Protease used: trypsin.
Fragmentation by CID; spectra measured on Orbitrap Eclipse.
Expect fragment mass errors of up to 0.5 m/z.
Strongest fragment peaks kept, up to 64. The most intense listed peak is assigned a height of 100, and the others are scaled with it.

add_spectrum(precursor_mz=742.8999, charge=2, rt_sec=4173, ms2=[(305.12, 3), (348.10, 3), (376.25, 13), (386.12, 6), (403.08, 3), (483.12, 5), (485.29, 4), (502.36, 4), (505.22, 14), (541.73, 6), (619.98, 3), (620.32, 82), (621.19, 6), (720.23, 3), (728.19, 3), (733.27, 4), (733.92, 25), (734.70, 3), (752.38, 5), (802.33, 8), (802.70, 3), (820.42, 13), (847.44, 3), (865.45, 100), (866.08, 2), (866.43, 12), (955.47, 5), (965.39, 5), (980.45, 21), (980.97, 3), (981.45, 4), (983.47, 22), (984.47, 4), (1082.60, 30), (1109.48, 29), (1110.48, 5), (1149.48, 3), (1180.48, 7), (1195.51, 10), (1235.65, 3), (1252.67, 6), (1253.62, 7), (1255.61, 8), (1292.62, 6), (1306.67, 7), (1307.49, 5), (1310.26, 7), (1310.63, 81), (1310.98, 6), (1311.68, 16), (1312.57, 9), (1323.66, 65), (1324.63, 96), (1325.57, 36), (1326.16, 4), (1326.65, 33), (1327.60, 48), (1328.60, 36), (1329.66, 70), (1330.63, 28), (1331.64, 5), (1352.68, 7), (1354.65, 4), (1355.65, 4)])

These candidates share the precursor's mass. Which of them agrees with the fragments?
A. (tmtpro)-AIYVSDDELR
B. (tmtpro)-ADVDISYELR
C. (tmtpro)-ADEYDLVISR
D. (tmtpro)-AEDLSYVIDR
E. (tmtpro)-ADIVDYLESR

(tmtpro)-AEDLSYVIDR, choice D. Matched b and y ions per candidate: 4 for A, 3 for B, 6 for C, 15 for D and 4 for E.

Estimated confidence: 99%
Assignments: 403.08 is y3; 502.36 is y4; 752.38 is y6; 865.45 is y7; 980.45 is y8; 1109.48 is y9; 376.25 is b1; 505.22 is b2; 620.32 is b3; 733.27 is b4; 820.42 is b5; 983.47 is b6; 1082.60 is b7; 1195.51 is b8; 1310.63 is b9; 386.12 is y3-NH3; 485.29 is y4-NH3; 847.44 is y7-H2O; 802.33 is b5-H2O; 965.39 is b6-H2O; 1292.62 is b9-H2O; 955.47 is a6; 733.92 is precursor-H2O++; 621.19 is b3 iso1; 984.47 is b6 iso1; 1110.48 is y9 iso1